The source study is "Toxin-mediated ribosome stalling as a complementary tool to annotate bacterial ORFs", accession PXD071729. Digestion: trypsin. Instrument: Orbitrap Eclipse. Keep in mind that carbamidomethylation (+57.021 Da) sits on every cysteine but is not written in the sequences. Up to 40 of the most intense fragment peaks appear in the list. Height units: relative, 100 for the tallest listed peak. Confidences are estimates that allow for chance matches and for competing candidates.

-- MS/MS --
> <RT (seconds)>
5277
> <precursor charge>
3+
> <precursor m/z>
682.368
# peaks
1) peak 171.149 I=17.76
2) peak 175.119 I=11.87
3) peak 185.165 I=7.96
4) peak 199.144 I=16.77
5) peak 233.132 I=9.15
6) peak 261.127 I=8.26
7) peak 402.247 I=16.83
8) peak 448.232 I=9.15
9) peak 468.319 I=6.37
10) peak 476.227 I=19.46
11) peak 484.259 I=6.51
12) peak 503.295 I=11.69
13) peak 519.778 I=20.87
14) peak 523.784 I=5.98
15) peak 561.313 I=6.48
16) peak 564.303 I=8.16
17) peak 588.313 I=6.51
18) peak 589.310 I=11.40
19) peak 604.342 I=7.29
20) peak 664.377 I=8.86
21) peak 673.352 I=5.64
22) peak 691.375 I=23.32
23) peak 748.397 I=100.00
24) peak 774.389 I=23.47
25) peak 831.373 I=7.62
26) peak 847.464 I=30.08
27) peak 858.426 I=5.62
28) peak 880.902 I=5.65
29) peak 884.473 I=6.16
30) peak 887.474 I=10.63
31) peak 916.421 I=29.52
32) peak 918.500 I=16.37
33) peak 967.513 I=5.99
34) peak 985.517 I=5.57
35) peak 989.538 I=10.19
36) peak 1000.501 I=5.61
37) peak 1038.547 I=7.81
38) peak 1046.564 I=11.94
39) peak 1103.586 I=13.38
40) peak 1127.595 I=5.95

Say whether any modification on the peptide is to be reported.
Nope.

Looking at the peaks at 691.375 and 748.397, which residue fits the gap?
Between the peaks lies a gap of 57.022, matching glycine (G), for which the residue mass is 57.021.

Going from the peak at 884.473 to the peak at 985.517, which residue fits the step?
The spacing comes out at 101.044. That corresponds to threonine (T), residue mass 101.048.

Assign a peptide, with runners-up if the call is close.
{"VVVGLSAEETAAAVGSTTGAVR": "99%"}

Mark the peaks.
171.15 a2, 175.12 y1, 199.14 b2, 402.25 y4, 468.32 b5, 503.30 y5, 604.34 y6, 691.38 y7, 748.40 y8, 847.46 y9, 884.47 b9, 918.50 y10, 967.51 b10-H2O, 985.52 b10, 989.54 y11, 1038.55 b11-H2O, 1127.60 b12